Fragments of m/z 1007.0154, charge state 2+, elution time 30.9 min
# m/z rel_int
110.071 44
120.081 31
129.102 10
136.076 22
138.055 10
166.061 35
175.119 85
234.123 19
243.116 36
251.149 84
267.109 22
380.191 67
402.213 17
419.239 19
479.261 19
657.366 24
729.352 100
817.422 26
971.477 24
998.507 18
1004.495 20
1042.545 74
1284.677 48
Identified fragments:
175.119	y1
419.239	y3
1042.545	y9
1284.677	y11
817.422	y14 2+
251.149	b2
380.191	b3
479.261	b4
729.352	b6
971.477	b8
402.213	y3-NH3
998.507	precursor-NH3 2+
267.109	internal-HE
110.071	imm(H)
120.081	imm(F)
Proposed peptide: IHEVLDLEPLGPVC[Carbamidomethyl]PFR with a sodium ion in place of a proton (+21.982 Da) (unlocalised)
How sure: low, 40%

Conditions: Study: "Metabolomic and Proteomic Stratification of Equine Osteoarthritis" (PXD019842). Taxon: Equus caballus. Recorded for this sample: material: synovial fluid; extract: ProteoMiner depleted. For digestion, trypsin was used. Source instrument: Q Exactive.